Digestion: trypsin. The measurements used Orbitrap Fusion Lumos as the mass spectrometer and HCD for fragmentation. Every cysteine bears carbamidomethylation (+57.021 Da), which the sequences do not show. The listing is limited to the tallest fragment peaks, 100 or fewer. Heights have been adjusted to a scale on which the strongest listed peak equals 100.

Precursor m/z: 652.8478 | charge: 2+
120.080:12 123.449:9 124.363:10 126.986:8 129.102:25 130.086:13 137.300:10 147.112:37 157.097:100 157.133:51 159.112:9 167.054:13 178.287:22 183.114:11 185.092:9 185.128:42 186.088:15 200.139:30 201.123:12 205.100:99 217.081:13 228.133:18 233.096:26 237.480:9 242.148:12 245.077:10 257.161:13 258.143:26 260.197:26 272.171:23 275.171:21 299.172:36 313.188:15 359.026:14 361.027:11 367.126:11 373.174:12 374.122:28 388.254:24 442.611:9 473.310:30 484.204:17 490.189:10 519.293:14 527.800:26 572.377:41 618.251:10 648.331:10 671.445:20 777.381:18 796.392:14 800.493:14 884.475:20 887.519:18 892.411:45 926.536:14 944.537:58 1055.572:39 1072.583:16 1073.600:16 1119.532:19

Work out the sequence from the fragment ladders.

Taking the precursor at m/z 652.8478 with its charge of 2+, we get a neutral mass of 1303.681 Da.

With water plus a proton (19.018) as the starting point, the y ladder from the C-terminus reads:
y1 147.112: +128.094 = K
y2 260.197: +113.085 = L/I
y4 473.310: +213.113 = a gap that fits G + R, or N + V (order open)
y5 572.377: +99.067 = V
y6 671.445: +99.068 = V
y7 800.493: +129.048 = E
y8 887.519: +87.026 = S
y9 944.537: +57.018 = G
y10 1072.583: +128.046 = Q
Spacing between the final y ion and MH+: 232.11 = a gap that fits M + T (order open)

Result: {232.11}QGSEVV{213.113}LK, incomplete where a mass is shown. Mass does not tell L from I, so L stands for either.

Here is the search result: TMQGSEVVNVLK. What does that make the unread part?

The gap of 232.11 is TM, calculated 232.088.
The gap of 213.113 is NV, calculated 213.111.
Whole peptide: calculated 1303.681 Da, measured 1303.681.

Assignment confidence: 0.99
Peak labels: 205.100 a2; 944.537 y9; 572.377 y5; 1055.572 y10-NH3; 147.112 y1; 473.310 y4; 260.197 y2; 527.800 y10-H2O^2; 233.096 b2; 129.102 y1-H2O; 671.445 y6; 887.519 y8; 1072.583 y10; 313.188 int(VVN); 926.536 y9-H2O; 800.493 y7; 130.086 y1-NH3; 373.174 int(GSEV)